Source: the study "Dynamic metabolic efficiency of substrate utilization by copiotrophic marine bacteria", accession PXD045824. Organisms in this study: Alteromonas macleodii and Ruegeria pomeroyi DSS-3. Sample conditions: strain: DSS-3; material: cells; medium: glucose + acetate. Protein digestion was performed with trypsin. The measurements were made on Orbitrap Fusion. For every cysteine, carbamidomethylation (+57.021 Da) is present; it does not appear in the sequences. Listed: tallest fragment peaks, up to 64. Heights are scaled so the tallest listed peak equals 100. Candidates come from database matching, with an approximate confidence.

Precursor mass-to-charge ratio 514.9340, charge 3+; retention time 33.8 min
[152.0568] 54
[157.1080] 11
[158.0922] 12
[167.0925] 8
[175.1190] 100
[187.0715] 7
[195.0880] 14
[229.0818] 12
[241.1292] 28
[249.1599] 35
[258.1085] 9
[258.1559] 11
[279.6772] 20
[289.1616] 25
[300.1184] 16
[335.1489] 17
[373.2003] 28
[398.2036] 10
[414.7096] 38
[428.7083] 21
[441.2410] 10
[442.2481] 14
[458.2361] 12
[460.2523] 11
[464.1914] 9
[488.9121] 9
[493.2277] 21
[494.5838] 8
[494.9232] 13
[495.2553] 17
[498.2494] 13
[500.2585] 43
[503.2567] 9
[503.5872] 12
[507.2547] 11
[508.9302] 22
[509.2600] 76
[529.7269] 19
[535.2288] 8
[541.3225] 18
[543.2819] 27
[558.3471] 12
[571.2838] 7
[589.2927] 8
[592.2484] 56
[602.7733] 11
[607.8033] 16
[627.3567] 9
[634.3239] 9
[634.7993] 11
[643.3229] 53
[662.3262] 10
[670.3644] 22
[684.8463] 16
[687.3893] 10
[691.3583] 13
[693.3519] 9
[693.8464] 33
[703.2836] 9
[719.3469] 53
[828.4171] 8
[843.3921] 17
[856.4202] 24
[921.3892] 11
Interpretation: TRAEGFGHEVQRR
Estimated confidence: high
Calculated mass: 1541.7811 Da
Species: Ruegeria pomeroyi
Ion assignments:
175.12,y1
558.35,y4
279.68,y4++
687.39,y5
441.24,y7++
543.28,y9++
607.80,y10++
643.32,y11++
258.16,b2
458.24,b4
662.33,b6
719.35,b7
428.71,b8++
493.23,b9++
684.85,b12++
157.11,y1-H2O
158.09,y1-NH3
442.25,y3-NH3
541.32,y4-NH3
670.36,y5-NH3
634.32,y11-H2O++
241.13,b2-NH3
508.93,precursor-H2O+++
509.26,precursor-NH3+++
167.09,int GH-CO
187.07,int EG
195.09,int GH
258.11,int AEG